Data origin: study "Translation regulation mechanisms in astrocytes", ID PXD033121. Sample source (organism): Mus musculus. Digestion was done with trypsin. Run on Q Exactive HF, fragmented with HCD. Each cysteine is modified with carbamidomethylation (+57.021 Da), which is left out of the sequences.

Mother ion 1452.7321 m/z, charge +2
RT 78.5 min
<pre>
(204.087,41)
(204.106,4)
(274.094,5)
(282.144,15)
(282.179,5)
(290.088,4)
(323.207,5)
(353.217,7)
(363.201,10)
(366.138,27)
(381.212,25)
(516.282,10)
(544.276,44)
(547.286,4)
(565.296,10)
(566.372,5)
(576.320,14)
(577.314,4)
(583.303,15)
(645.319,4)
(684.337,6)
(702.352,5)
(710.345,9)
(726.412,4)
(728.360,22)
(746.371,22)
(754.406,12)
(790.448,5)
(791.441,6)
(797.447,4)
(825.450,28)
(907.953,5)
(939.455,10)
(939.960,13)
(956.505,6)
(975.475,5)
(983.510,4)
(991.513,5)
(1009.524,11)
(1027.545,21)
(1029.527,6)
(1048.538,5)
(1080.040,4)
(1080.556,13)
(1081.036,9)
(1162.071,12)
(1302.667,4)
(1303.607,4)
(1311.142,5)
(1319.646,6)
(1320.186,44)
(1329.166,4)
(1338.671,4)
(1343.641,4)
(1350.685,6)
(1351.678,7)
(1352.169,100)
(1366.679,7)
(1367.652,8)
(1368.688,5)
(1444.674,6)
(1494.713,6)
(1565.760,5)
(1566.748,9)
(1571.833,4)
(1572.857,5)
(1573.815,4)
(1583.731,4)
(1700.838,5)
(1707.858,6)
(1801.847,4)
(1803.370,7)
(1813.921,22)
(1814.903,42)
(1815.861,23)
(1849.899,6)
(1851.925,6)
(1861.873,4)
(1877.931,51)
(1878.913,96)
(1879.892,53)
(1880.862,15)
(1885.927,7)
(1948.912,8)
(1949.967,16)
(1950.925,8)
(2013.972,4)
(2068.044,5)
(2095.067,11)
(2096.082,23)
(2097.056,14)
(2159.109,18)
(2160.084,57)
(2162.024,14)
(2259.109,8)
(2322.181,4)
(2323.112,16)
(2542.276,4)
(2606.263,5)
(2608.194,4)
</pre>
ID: TTPPSVYPLAPGSAAQTNS(+27.99)M(+15.99)VTLGCLVK (long shot, 25%); or TTPPSVYPLAPGSAAQT(+27.99)NSM(+15.99)VTLGCLVK (long shot, 15%)
These differ only in where the modification sits.
Fragment assignments, taking the likeliest candidate: [(1877.93, "y18"), (746.37, "b7"), (728.36, "b7-H2O"), (1027.55, "b10"), (2159.11, "y21"), (282.14, "b3-H2O"), (583.30, "b6"), (576.32, "y5"), (939.96, "y18++ iso1"), (1009.52, "b10-H2O"), (565.30, "b6-H2O"), (939.46, "y18++"), (1948.91, "y19"), (1351.68, "y26++"), (1366.68, "y12"), (956.51, "b9"), (1494.71, "y13"), (790.45, "y7"), (1565.76, "y14"), (1302.67, "y12-CH4SO"), (1080.04, "y21++"), (2322.18, "y22")]